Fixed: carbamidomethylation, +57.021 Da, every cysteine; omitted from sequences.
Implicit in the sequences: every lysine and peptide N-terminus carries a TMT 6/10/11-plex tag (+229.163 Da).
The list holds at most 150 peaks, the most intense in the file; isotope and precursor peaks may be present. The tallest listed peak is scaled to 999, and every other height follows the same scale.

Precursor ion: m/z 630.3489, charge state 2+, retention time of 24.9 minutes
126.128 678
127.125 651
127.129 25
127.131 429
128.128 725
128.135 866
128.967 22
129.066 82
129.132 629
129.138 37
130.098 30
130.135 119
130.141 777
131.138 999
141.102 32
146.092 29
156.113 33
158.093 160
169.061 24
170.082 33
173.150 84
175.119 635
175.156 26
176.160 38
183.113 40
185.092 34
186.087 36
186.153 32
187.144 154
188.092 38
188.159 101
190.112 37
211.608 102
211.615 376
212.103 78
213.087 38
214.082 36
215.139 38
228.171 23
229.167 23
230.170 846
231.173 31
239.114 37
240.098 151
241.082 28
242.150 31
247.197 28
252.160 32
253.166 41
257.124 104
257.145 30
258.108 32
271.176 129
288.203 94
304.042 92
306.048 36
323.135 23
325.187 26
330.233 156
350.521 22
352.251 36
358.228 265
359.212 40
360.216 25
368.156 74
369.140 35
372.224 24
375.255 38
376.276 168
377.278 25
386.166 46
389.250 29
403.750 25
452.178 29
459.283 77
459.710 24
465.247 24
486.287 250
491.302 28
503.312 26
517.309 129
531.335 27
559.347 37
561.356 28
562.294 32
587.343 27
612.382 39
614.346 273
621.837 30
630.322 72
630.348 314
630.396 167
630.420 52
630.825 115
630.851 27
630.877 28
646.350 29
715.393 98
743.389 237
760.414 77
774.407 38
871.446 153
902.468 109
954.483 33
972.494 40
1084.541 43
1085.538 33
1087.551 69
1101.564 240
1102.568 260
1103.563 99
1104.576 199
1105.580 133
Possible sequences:
* QQQEQTLR, 99%
Modifications: only the fixed ones
Molecular formula: C49[13C]4H91N16[15N]O18
Calculated monoisotopic mass: 1258.6833 Da
Precursor mass error: -0.0 ppm
Backbone bonds with an ion: 7 of 7
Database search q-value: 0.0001
From protein: Epiplakin (Eppk1, Q8R0W0)
Organism: Mus musculus
Precursor neutral mass: 1258.683 Da
Assignments: 175.119 = y1, 288.203 = y2, 389.250 = y3, 517.309 = y4, 646.350 = y5, 774.407 = y6, 902.468 = y7, 358.228 = b1, 486.287 = b2, 614.346 = b3, 743.389 = b4, 871.446 = b5, 972.494 = b6, 158.093 = y1-NH3, 271.176 = y2-NH3, 372.224 = y3-NH3, 954.483 = b6-H2O, 330.233 = a1, 715.393 = a4, 621.837 = prec-NH3(2+), 630.348 = prec(2+), 368.156 = int QQE-H2O, 386.166 = int QQE, 230.170 = cleaved tag, 126.128 = tag reporter, 127.125 = tag reporter, 127.129 = tag reporter, 127.131 = tag reporter, 128.128 = tag reporter, 128.135 = tag reporter, 129.132 = tag reporter, 129.138 = tag reporter, 130.135 = tag reporter, 130.141 = tag reporter, 131.138 = tag reporter, 231.173 = cleaved tag isotope

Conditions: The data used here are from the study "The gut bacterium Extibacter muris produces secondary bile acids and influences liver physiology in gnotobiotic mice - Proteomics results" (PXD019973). The sample comes from Mus musculus. Digestion: trypsin. Recorded on Q Exactive HF.